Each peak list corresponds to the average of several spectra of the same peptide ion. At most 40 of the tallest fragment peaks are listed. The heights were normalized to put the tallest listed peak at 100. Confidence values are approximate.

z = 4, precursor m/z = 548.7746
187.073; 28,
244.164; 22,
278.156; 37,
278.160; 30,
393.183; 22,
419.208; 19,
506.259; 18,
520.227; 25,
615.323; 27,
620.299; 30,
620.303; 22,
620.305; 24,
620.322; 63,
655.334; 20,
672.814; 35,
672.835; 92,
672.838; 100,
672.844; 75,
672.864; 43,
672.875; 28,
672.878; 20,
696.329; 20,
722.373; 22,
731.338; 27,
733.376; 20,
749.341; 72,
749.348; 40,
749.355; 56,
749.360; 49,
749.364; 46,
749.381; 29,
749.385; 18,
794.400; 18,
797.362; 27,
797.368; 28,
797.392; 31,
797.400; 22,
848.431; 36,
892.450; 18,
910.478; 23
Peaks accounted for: y(2)+ 278.156, y(3)+ 393.183, y(4)+ 506.259, y(5)+ 620.305, y(6)+ 749.348, y(7)+ 848.431, b(3)+ 419.208, b(6)+ 749.360, b(10)++ 615.323, b(11)++ 672.835, b(12)++ 722.373, b(6)-H2O+ 731.338
Proposed sequence: FRDQTTRPINDVENLDMK (prob. 99%)
Chemical formula: C92H150N28O32S
Intensity explained: 30%
Residues whose order the peaks leave open: F1-D3, Q4-T6, R7-N10, M17-K18

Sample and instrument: The sample material stems from Zea mays. The experiment used CID for fragmentation.